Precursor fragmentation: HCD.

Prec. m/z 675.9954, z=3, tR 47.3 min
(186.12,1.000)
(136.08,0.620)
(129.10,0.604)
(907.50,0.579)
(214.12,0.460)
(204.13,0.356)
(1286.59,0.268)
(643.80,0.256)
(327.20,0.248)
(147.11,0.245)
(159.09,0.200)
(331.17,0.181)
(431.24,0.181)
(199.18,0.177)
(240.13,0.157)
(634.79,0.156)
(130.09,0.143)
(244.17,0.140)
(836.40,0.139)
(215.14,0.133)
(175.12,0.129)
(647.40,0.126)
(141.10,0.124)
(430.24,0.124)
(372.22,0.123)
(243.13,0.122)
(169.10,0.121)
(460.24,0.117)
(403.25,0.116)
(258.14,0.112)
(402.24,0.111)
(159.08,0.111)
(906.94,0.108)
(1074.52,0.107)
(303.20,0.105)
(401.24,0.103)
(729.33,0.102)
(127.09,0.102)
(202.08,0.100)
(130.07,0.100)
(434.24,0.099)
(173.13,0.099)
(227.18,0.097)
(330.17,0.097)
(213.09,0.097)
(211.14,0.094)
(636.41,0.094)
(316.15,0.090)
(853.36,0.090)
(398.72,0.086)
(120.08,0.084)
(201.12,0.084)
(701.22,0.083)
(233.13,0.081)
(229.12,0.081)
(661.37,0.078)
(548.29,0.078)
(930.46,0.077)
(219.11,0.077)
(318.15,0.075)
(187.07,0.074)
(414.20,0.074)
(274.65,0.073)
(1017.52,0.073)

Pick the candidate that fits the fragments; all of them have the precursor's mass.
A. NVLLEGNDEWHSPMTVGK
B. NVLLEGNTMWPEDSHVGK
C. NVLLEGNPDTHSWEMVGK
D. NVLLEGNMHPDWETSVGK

The answer is NVLLEGNPDTHSWEMVGK, option C. For the b and y ions, the match counts are 9 for A, 9 for B, 11 for C and 9 for D.

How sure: 0.99
Identified fragments:
m/z 129.10: y1-H2O
m/z 130.09: y1-NH3
m/z 147.11: y1
m/z 159.09: immonium W
m/z 186.12: a2
m/z 204.13: y2
m/z 214.12: b2
m/z 303.20: y3
m/z 327.20: b3
m/z 414.20: internal-LEGN
m/z 434.24: y4
m/z 634.79: y11-H2O^2
m/z 643.80: y11^2
m/z 729.33: y13^2
m/z 836.40: y7
m/z 906.94: y16^2
m/z 1286.59: y11